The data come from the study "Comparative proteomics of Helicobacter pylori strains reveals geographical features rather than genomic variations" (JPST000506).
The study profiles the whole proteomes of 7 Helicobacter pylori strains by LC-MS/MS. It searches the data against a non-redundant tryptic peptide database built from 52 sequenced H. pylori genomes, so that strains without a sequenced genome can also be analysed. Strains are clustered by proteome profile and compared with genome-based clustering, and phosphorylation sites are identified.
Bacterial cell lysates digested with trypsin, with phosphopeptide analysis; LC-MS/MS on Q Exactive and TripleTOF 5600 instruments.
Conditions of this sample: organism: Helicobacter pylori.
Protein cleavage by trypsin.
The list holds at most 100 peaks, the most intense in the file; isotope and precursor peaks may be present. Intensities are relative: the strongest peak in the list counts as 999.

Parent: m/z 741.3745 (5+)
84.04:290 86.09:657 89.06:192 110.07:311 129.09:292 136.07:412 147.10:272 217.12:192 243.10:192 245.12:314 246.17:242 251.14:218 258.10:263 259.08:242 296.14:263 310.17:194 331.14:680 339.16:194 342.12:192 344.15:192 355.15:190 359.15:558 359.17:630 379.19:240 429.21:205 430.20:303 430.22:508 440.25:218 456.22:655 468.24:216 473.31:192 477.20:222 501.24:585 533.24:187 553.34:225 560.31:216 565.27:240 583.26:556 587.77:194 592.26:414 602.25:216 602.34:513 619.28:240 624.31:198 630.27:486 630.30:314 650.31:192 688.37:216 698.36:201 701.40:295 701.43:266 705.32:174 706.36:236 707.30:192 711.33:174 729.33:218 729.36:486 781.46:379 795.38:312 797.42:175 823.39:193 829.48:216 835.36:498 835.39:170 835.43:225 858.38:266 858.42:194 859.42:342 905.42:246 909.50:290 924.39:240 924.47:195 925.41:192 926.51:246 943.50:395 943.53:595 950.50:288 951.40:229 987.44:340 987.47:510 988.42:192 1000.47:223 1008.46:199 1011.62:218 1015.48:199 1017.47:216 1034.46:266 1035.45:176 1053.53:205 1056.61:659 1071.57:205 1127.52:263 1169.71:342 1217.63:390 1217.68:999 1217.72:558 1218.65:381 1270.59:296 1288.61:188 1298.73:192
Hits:
- (cam)-IC(cam)VAEVEEIVPAGELDPDEIHLPGIYVQHIYK: 40%
- something unlisted: 60%
Assignments: 1217.68 (y10); 430.22 (b3); 729.36 (b6); 987.44 (b8); 630.30 (b5); 950.50 (y7); 835.43 (y22+++); 688.37 (y5); 310.17 (y2); 858.42 (b7)